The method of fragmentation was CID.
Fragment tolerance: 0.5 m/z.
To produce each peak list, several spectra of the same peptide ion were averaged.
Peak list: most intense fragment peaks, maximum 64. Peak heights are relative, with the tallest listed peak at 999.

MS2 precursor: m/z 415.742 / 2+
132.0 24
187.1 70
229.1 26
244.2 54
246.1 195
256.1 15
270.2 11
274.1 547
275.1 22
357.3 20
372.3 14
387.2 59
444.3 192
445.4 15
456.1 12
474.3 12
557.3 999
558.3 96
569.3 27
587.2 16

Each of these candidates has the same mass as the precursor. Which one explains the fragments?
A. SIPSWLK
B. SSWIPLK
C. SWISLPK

C: SWISLPK. Matching the b and y ions to the spectrum gives 1 for A, 3 for B and 9 for C.

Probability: 0.99
Explained peaks:
* 244.2 = y2
* 357.3 = y3
* 444.3 = y4
* 557.3 = y5
* 274.1 = b2
* 387.2 = b3
* 474.3 = b4
* 256.1 = b2-H2O
* 569.3 = b5-H2O
* 246.1 = a2
* 445.4 = y4 M+1
* 558.3 = y5 M+1